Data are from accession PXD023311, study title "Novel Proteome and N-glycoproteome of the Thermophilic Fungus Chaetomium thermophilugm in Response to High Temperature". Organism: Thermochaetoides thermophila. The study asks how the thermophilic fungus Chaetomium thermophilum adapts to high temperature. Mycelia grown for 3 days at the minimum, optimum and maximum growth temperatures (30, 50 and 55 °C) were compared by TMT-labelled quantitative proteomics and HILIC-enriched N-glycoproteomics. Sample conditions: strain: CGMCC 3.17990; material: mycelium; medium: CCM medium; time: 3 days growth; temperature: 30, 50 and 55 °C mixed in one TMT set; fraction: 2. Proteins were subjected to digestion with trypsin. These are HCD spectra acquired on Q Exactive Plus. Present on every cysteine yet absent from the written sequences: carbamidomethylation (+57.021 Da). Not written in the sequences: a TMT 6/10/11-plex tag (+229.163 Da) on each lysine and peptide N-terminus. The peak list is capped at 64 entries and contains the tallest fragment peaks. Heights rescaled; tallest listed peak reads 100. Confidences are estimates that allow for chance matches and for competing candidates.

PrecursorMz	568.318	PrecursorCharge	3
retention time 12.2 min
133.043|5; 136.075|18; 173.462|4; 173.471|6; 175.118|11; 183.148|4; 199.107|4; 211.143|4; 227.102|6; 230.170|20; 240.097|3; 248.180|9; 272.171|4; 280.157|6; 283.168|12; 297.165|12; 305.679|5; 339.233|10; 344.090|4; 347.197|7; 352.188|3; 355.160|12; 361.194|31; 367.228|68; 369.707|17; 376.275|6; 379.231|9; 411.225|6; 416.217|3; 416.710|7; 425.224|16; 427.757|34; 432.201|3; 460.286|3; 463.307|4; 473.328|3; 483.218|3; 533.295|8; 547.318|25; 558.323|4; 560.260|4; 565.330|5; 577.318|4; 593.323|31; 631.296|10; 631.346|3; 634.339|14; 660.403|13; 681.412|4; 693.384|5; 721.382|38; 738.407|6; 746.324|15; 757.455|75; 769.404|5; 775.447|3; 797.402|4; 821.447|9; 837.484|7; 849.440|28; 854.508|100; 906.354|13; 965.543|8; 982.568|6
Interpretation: HPEQQPPLSATIR
Match confidence: 99%
Modifications: only the fixed ones; Theoretical neutral mass: 1701.9365 Da; Bonds covered: 9 of 12; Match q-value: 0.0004; Protein: Putative sequence-specific DNA binding protein (CTHT_0052380, G0SDN2); Position in protein: 174-186; Organism: Chaetomium thermophilum; Order not fixed by the main ion series: P2-E3, A10-I12
Fragment ions: 175.118 = y1, 183.148 = int PL-CO, 199.107 = int PE-CO, 211.143 = int PL, 227.102 = int PE, 230.170 = intact tag, 297.165 = b3++, 339.233 = a1, 352.188 = b4-H2O++, 355.160 = int PEQ, 361.194 = b4++, 367.228 = b1, 379.231 = y7++, 416.217 = b5-H2O++, 416.710 = b5-NH3++, 425.224 = b5++, 427.757 = y8++, 460.286 = y4, 483.218 = int PEQQ, 547.318 = y5, 565.330 = a3, 593.323 = b3, 660.403 = y6, 693.384 = a4, 721.382 = b4, 757.455 = y7, 821.447 = a5, 837.484 = y8-NH3, 849.440 = b5, 854.508 = y8, 965.543 = y9-NH3, 982.568 = y9